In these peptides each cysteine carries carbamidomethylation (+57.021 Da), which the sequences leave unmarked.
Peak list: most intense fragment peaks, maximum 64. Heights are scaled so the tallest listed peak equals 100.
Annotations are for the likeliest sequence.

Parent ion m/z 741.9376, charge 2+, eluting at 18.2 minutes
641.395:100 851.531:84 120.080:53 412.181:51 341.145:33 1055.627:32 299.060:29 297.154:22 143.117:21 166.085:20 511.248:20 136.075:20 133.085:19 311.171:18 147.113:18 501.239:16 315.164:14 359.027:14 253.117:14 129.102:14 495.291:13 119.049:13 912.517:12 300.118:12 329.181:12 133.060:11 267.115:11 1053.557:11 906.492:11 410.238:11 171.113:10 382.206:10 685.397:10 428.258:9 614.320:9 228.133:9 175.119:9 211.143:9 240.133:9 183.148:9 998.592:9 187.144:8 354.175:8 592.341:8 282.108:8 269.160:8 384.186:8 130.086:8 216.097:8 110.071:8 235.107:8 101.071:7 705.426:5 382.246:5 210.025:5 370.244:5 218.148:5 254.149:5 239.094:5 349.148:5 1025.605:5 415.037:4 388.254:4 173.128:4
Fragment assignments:
Q immonium 101.071
F immonium 120.080
y1-H2O 129.102
y1-NH3 130.086
a2 143.117
y1 147.113
b2 171.113
internal PL-CO 183.148
internal PL 211.143
internal GGT 216.097
b3 228.133
internal PGV 254.149
b4-H2O 311.171
internal GGTV 315.164
b4 329.181
y3-H2O 370.244
internal PGVQ 382.206
y3 388.254
b5-H2O 410.238
internal PGVQI 495.291
internal PLPGVQ 592.341
b7-H2O 614.320
y6 641.395
y14^2+ 685.397
y8 851.531
y9 998.592
y10 1055.627
ID: IGGTVGFPLPGVQIK [firm, 99%]
Chemical formula: C70H115N17O18
Monoisotopic mass: 1481.8606 Da
Precursor mass error: +0.0 ppm
Share of listed intensity explained: 52%
Cleavages seen: 10 of 14
Protein's organism: Dictyostelium discoideum
Precursor neutral mass: 1481.861 Da

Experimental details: Species in the dataset: Dictyostelium discoideum and Salmonella enterica subsp. enterica serovar Typhimurium str. 14028S. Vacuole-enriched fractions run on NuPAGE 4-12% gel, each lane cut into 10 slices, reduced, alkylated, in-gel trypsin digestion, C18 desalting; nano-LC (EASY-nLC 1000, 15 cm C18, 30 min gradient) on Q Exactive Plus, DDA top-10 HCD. The digest was prepared with trypsin. Which fragmentation method? HCD.